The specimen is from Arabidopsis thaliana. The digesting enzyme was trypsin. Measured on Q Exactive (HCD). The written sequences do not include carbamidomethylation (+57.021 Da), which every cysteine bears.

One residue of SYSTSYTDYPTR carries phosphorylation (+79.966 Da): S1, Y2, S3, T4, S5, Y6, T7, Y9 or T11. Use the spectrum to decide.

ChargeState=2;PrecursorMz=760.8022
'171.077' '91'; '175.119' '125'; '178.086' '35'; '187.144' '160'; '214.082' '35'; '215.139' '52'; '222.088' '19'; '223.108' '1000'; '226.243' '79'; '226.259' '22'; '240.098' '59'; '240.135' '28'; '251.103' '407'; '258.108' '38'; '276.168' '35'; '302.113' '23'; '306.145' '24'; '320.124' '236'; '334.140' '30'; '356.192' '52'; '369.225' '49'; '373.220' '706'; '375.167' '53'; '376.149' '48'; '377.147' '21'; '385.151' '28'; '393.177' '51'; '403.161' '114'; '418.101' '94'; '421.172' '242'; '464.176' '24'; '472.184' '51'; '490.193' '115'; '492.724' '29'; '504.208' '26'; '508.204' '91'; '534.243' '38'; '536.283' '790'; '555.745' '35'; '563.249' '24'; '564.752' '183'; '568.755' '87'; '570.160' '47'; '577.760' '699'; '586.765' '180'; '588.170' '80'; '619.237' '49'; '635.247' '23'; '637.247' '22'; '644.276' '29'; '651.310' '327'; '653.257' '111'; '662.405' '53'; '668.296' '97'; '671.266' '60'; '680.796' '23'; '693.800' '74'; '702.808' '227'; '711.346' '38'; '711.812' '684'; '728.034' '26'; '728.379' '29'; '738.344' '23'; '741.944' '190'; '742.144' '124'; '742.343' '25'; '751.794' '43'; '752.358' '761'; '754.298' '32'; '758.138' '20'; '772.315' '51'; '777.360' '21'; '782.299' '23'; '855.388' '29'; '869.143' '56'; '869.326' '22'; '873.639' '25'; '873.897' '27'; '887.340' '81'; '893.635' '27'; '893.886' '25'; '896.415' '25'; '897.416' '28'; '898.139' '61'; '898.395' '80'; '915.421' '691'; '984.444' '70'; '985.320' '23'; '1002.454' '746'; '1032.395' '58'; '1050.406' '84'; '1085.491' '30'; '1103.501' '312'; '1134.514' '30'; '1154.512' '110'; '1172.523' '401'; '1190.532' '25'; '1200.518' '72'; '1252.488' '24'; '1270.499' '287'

S3 is the site: SYS[Phospho]TSYTDYPTR. With the modification on S3 there is a fit to b(2) at 251.103 and y(10) at 1270.499; with it on Y2 there is not. For b(3) at 418.101 and y(9) at 1103.501, S3 gives a match and placement on T4 gives none. Placement on S3 fits b(2) at 251.103 and y(10) at 1270.499; placement on S1 does not.

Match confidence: 0.99
Peak identities:
175.12,y(1)
223.11,a(2)
251.10,b(2)
276.17,y(2)
320.12,b(3)-98
356.19,y(3)-17
373.22,y(3)
376.15,internal-DYP
418.10,b(3)
421.17,b(4)-98
492.72,y(8)-18^2+
508.20,b(5)-98
536.28,y(4)
586.77,y(10)-98^2+
588.17,b(5)-18
651.31,y(5)
668.30,y(11)-98^2+
671.27,b(6)-98
711.81,precursor-98^2+
751.79,precursor-18^2+
752.36,y(6)
772.32,b(7)-98
887.34,b(8)-98
897.42,y(7)-18
898.40,y(7)-17
915.42,y(7)
984.44,y(8)-18
985.32,b(8)
1002.45,y(8)
1050.41,b(9)-98
1085.49,y(9)-18
1103.50,y(9)
1172.52,y(10)-98
1252.49,y(10)-18
1270.50,y(10)